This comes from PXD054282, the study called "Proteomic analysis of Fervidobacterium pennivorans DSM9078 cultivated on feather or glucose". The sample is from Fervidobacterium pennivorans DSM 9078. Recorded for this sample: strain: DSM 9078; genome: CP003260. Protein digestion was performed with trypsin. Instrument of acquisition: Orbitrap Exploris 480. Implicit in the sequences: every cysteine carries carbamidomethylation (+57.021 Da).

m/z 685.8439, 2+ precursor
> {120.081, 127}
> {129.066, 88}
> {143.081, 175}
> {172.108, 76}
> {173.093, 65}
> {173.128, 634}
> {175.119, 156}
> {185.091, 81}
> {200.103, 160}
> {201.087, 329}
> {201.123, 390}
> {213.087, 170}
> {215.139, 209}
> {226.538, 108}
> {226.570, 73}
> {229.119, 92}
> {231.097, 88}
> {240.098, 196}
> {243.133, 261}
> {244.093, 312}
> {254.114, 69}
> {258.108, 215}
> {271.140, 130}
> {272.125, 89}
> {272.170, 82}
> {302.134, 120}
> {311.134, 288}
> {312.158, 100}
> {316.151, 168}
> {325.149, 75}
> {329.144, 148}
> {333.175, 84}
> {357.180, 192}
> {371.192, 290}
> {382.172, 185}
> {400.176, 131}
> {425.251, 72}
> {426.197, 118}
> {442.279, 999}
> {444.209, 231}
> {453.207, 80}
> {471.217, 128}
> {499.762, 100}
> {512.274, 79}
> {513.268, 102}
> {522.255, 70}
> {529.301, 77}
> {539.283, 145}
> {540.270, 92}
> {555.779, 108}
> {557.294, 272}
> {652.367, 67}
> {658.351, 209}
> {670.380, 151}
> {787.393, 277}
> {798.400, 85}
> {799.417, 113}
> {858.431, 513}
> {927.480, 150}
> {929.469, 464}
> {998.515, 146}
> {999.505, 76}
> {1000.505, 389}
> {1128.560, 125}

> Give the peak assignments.
175.119 -> y1 | 215.139 -> a2 | 243.133 -> b2 | 254.114 -> AAE-H2O internal | 271.140 -> QAA internal | 272.125 -> AAE internal | 302.134 -> AET internal | 311.134 -> EQA-H2O internal | 329.144 -> EQA internal | 371.192 -> b3 | 425.251 -> y4-NH3 | 442.279 -> y4 | 513.268 -> b5 | 555.779 -> y11-H2O^2 | 658.351 -> y6 | 787.393 -> y7 | 858.431 -> y8 | 929.469 -> y9 | 1000.505 -> y10 | 1128.560 -> y11

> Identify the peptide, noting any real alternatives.
  IEQAAAETDPAVR - high

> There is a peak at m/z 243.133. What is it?
The signal at m/z 243.133 corresponds to b2, namely the first 2 residues (IE), charge 1+.

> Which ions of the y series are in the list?
y1, y4, y6, y7, y8, y9, y10 and y11.